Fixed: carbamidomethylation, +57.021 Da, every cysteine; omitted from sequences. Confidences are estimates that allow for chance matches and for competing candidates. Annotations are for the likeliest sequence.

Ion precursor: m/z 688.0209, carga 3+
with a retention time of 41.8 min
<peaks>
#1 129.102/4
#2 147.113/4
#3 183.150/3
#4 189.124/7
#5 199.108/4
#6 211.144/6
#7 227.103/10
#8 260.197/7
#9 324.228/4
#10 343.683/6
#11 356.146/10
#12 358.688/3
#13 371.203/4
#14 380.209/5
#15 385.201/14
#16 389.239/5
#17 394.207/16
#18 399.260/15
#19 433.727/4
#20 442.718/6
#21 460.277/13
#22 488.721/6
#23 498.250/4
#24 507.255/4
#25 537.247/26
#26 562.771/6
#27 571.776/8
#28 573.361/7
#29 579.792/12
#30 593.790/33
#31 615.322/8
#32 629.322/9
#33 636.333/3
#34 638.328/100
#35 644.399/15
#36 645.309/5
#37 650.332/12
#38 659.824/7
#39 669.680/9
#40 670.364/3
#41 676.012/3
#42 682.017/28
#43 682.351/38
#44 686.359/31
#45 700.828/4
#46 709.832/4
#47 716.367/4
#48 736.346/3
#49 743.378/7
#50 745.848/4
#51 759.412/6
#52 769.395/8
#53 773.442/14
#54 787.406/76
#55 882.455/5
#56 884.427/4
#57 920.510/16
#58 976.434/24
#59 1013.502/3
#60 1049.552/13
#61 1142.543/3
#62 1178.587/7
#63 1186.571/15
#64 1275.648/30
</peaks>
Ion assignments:
y1+	147.113
y2+	260.197
y3+	389.239
y4+	460.277
y5+	573.361
y6+	644.399
y7+	773.442
y8+	920.510
y9+	1049.552
y10+	1178.587
y11+	1275.648
y11++	638.328
b7+	615.322
b8+	686.359
b8++	343.683
b9+	787.406
b9++	394.207
b11+	1013.502
b11++	507.255
b12+	1142.543
b12++	571.776
b13++	645.309
b14++	709.832
y1-H2O+	129.102
y11-H2O++	629.322
b9-H2O+	769.395
b9-H2O++	385.201
b10-H2O++	433.727
b11-H2O++	498.250
b12-H2O++	562.771
b14-H2O++	700.828
b15-H2O++	736.346
a9+	759.412
prec-H2O+++	682.017
prec-NH3+++	682.351
int(TP)	199.108
int(PE)	227.103
int(PEE)	356.146
Sequence: GTRTGAAATPEEFEAIAELK (confidence 99%)
Mods: none
Molecular formula: C89H144N24O32
Measured neutral mass: 2061.041 Da
Order not fixed by the main ion series: G1-A7

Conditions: The sample: run type: standard. Fragmentation was done with HCD. Material: synthetic peptides.